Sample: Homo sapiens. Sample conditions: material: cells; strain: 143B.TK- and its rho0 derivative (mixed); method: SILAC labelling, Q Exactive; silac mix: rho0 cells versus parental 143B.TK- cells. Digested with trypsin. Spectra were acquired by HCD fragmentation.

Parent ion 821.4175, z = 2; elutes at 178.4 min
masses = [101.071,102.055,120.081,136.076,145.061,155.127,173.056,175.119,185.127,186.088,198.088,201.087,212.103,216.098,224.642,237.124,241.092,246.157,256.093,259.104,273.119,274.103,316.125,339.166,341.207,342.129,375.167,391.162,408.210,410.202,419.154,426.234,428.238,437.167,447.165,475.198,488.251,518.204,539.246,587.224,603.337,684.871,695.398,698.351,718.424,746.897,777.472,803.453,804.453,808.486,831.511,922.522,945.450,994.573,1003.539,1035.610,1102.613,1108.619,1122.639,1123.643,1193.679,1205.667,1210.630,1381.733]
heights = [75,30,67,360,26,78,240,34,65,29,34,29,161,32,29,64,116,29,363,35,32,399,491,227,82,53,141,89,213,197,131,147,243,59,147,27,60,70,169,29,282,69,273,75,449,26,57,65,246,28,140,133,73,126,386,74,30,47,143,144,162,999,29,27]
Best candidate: (carb)-ETYPNYLPLYVAR
ID confidence: 0.99
PTMs: carbamylation on the N-terminus
Calculated monoisotopic mass: 1640.8199 Da
Cleavages seen: 9 of 12
Organism: Homo sapiens
Interpreted peaks: 1205.667 -> y10; 718.424 -> y6; 274.103 -> b2; 256.093 -> b2-H2O; 136.076 -> immonium Y; 603.337 -> y10²⁺; 173.056 -> b1; 212.103 -> internal PN; 375.167 -> internal YPN; 831.511 -> y7; 419.154 -> b3-H2O; 994.573 -> y8; 684.871 -> y11²⁺; 488.251 -> internal PNYL; 437.167 -> b3; 1108.619 -> y9; 175.119 -> y1; 102.055 -> immonium E; 246.157 -> y2; 145.061 -> a1